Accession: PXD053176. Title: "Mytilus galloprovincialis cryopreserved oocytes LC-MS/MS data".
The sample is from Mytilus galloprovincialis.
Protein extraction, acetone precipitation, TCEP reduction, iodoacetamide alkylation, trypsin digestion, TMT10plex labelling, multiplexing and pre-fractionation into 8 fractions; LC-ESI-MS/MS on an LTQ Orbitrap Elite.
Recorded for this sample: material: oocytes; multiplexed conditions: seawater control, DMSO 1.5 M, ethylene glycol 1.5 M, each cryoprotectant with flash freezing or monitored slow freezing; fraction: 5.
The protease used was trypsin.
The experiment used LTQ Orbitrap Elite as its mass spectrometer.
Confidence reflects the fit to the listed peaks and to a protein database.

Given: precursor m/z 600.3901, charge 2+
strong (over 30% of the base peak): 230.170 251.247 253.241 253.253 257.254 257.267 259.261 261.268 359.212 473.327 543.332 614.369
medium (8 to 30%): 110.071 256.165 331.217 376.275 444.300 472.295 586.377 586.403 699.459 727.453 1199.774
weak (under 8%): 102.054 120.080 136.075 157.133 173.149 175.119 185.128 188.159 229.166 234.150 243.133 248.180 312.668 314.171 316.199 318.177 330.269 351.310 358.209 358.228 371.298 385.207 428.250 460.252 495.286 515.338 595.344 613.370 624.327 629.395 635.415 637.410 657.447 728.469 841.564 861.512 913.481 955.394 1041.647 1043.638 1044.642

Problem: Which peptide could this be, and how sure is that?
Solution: (+229.16)-ELAAIPK(+229.16)
Conf.: near certain, 98%

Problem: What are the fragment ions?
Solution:
- y2, 473.327
- b4, 614.369
- tag ion, 230.170
- b3, 543.332
- b1, 359.212
- b2, 472.295
- p, 1199.774
- a1, 331.217
- b5, 727.453
- y1, 376.275
- a4, 586.377
- a5, 699.459
- a2, 444.300
- int LAA, 256.165
- y4, 657.447
- a3, 515.338
- y6, 841.564
- Imm-E, 102.054

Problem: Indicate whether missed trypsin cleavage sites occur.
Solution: Zero missed sites.

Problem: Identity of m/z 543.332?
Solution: The ion b3 accounts for m/z 543.332: the first 3 residues (ELA), charge 1+.